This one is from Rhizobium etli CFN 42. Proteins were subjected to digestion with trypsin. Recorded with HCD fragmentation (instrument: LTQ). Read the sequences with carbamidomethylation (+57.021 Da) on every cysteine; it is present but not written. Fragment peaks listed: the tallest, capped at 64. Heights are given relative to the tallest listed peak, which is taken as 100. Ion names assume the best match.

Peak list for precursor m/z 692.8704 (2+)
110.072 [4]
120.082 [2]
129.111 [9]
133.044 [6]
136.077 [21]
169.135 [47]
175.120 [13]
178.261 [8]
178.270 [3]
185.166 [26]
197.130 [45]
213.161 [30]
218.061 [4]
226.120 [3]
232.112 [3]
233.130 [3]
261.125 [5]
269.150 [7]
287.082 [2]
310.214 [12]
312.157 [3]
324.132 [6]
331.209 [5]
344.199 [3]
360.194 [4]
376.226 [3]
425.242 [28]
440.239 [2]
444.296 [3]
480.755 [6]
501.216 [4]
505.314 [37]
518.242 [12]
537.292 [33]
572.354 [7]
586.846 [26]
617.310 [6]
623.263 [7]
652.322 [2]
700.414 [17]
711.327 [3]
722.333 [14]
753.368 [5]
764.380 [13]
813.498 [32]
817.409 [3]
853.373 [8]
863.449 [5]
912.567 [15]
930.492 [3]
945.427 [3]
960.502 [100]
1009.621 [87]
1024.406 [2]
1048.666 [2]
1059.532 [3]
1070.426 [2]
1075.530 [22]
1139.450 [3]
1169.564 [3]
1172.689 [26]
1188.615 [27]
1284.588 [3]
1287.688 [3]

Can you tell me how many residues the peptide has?
Residues: 12.

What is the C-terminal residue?
Arginine, symbol R.

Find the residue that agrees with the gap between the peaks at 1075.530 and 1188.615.
The gap equals 113.085 and corresponds to leucine or isoleucine (L/I), which has a residue mass of 113.084.

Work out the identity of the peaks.
120.082 [immonium F]; 169.135 [a2]; 175.120 [y1]; 185.166 [int(VL-CO)]; 197.130 [b2]; 213.161 [int(VL)]; 310.214 [b3]; 312.157 [int(DPV)]; 344.199 [int(PVF)]; 425.242 [b4]; 480.755 [y8++]; 501.216 [y4-NH3]; 518.242 [y4]; 617.310 [y5]; 764.380 [y6]; 863.449 [y7]; 960.502 [y8]; 1075.530 [y9]; 1188.615 [y10]; 1287.688 [y11]

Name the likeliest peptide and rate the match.
PVLDPVFVPMDR [very strong]

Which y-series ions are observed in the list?
y1, y4, y5, y6, y7, y8, y9, y10 and y11.

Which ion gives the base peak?
The ion y8 gives the peak at m/z 960.502; it corresponds to the last 8 residues (PVFVPMDR), charge 1+.

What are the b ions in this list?
b2, b3 and b4.